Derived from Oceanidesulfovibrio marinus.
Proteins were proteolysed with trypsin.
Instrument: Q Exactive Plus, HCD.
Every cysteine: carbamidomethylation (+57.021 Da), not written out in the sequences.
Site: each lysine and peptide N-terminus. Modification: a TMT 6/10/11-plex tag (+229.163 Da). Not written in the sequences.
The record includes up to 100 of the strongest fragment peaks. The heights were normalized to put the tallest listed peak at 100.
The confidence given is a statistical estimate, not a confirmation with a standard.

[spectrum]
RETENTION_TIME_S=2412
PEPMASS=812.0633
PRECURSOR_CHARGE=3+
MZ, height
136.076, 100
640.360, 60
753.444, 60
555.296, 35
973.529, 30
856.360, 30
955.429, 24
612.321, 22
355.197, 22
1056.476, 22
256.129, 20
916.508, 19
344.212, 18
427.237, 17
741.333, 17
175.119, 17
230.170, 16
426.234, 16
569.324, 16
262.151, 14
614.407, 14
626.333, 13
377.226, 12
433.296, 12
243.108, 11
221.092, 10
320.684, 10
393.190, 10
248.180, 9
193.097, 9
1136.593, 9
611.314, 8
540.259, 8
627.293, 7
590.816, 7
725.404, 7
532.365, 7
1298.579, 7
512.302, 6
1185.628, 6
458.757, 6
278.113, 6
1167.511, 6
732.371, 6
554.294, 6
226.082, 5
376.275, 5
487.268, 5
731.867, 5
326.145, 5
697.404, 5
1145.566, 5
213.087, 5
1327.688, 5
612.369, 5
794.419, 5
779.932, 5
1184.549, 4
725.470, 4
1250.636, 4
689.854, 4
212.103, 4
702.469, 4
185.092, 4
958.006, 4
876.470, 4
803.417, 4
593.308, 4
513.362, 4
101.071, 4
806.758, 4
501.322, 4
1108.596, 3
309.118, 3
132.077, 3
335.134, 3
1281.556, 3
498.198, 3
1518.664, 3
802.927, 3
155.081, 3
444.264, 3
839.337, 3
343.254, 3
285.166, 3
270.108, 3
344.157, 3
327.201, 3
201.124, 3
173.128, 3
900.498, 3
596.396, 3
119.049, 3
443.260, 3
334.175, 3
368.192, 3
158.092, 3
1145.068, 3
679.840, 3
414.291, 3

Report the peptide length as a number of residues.
Number of residues: 20.

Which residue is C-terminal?
R (arginine).

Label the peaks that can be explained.
175.119 [y1] | 262.151 [y2] | 393.190 [y3] | 540.259 [y4] | 627.293 [y5] | 741.333 [y6] | 856.360 [y7] | 955.429 [y8] | 1056.476 [y9] | 1298.579 [y11] | 1518.664 [y13] | 344.212 [b1] | 512.302 [b3] | 569.324 [b4] | 640.360 [b5] | 753.444 [b6] | 916.508 [b7] | 973.529 [b8] | 1136.593 [b9] | 1250.636 [b10] | 158.092 [y1-NH3] | 839.337 [y7-NH3] | 1167.511 [y10-NH3] | 1281.556 [y11-NH3] | 612.369 [a5] | 1108.596 [a9] | 173.128 [internal-TV-CO] | 193.097 [internal-YG-CO] | 201.124 [internal-TV] | 221.092 [internal-YG] | 243.108 [internal-NQ] | 278.113 [internal-YN] | 326.145 [internal-NQT-H2O] | 334.175 [internal-IYG] | 335.134 [internal-GYN] | 344.157 [internal-NQT] | 498.198 [internal-YGYN] | 101.071 [Imm-Q] | 136.076 [Imm-Y] | 230.170 [whole tag]

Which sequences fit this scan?
NPAGAIYGYNQTVDNSFMSR (99%)